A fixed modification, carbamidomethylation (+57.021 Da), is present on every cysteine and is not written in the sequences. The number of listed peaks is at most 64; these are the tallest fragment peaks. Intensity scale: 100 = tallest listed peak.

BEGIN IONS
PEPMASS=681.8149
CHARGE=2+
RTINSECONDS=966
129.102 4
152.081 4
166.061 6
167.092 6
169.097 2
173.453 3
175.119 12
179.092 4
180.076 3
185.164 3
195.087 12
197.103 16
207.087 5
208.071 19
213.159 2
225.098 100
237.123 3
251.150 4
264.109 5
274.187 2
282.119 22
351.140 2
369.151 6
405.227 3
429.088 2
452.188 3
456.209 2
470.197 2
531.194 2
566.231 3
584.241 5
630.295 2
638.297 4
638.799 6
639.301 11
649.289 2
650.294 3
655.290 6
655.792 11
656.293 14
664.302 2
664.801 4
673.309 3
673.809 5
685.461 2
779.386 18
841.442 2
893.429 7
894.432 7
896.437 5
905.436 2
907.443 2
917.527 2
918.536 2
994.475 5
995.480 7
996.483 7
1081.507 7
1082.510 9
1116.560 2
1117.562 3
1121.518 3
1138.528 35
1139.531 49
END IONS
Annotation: 175.119 y1, 274.187 y2, 405.227 y3, 779.386 y6, 893.429 y7, 994.475 y8, 1081.507 y9, 1138.528 y10, 638.297 y11 2+, 225.098 b2, 282.119 b3, 369.151 b4, 470.197 b5, 584.241 b6, 207.087 b2-H2O, 264.109 b3-H2O, 351.140 b4-H2O, 452.188 b5-H2O, 566.231 b6-H2O, 197.103 a2, 167.092 HG-CO internal, 195.087 HG internal, 1082.510 y9 isotope, 1139.531 y10 isotope
Rank 1: SHGSTNPYNMVR (prob. 99%)
Mods: none
Backbone bonds with an ion: 9 of 11
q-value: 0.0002

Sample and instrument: Cleaved with trypsin. Note that the data were acquired on Orbitrap Fusion with HCD fragmentation.